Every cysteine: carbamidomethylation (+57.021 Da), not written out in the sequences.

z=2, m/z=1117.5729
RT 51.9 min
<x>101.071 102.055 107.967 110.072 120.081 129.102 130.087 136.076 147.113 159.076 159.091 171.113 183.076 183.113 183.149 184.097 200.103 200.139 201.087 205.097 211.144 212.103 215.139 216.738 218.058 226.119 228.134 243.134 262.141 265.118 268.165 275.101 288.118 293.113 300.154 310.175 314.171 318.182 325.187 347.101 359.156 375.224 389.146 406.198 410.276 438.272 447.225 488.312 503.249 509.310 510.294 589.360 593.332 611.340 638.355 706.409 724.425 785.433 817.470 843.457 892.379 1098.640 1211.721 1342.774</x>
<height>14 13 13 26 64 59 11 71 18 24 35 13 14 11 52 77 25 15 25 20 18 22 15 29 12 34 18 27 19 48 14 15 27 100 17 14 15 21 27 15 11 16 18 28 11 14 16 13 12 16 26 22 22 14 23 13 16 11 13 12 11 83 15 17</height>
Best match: FGLEGCEVMIPALK[+100.0160]TIIDK, very strong, 99%
PTMs: succinylation on K14; Monoisotopic mass: 2233.1374 Da; Intensity explained: 33%; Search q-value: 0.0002; Source protein: 2-oxoglutarate dehydrogenase-like, mitochondrial (Ogdhl, E9Q7L0); Location: 284-302; Protein's organism: Mus musculus; Observed mass: 2233.131 Da; Order not shown by the fragments: F1-G2, G5-V8, P11-L13
What each peak is:
y9: 1098.640
imm F: 120.081
y1-H2O: 129.102
internal PALK[+100.0160]: 510.294
y5: 589.360
b3: 318.182
b2: 205.097
y2: 262.141
y1: 147.113
y11: 1342.774
internal GLE: 300.154
y3: 375.224
internal PALK[+100.0160]TI: 724.425
b4: 447.225
internal EGC: 347.101
y10: 1211.721
internal PALK[+100.0160]T: 611.340
imm E: 102.055
y6: 817.470
y4: 488.312
y1-NH3: 130.087
b8: 892.379

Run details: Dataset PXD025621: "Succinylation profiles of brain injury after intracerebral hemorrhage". Species of origin: Mus musculus. Sample details: strain: C57BL/6; material: brain tissue; treatment: sham (saline injection); time: 3 days after surgery; extract: succinyllysine-enriched peptides. Digestion: trypsin. Tandem mass spectra were obtained on Q Exactive HF by means of HCD fragmentation.